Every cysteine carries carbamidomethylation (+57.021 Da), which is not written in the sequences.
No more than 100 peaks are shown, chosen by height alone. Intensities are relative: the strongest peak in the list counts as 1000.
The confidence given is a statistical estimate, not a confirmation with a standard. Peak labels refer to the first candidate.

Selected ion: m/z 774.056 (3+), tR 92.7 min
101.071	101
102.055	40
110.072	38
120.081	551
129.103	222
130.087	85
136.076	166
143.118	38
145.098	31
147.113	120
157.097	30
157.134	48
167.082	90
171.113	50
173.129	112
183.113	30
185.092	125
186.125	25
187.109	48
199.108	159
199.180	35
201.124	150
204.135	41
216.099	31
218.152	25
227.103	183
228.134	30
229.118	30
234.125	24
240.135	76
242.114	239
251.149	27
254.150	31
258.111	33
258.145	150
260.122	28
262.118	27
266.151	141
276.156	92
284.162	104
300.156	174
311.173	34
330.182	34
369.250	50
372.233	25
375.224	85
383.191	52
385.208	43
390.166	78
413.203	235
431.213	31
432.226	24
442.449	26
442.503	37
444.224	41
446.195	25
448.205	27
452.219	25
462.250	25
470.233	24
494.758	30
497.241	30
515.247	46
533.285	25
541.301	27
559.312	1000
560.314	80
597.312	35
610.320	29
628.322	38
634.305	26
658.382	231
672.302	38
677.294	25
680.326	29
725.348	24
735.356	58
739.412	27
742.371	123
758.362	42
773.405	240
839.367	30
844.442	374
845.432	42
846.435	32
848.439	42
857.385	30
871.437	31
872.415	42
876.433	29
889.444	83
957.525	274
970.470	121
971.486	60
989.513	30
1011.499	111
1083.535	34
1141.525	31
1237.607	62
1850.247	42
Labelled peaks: 147.113 y1 +K, 218.152 y2 +A, 634.305 y6, 735.356 y7 +T, 848.439 y8 +L, 1011.499 y9 +Y, 1237.607 y11 +PE, 857.385 b7, 970.470 b8 +L, 129.103 y1-H2O, 130.087 y1-NH3, 201.124 y2-NH3, 187.109 y4-NH3++, 497.241 y9-H2O++, 839.367 b7-H2O, 533.285 b9-H2O++, 390.166 int. PEY, 102.055 imm. E, 120.081 imm. F, 136.076 imm. Y
Candidates:
* KFGYEMTLIPEYLTDEATAK, probable, 90%
Mods: none
Calculated monoisotopic mass: 2319.1345 Da
Matched intensity: 24%
Backbone bonds with an ion: 9 of 19
Protein match: D-lactate dehydrogenase (HMPREF9195_01426, A0AA87NM46)
Protein positions: 22-41
Order not shown by the fragments: K1-T7, P10-E11, D15-T18
Looks chimeric with: ISQEGLNFVTASILADVPSVEK, charge 3, m/z 773.08; its peaks: 276.156 y2, 375.224 y3, 515.247 b5, 559.312 y5, 658.382 y6, 742.371 b7, 773.405 y7, 844.442 y8, 889.444 b8, 957.525 y9

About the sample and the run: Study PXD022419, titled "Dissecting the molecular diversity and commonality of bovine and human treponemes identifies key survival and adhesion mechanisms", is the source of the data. Recorded for this sample: organism: Treponema sp. T19; material: cell pellet. Proteins were subjected to digestion with trypsin. Mass spectrometer: Q Exactive.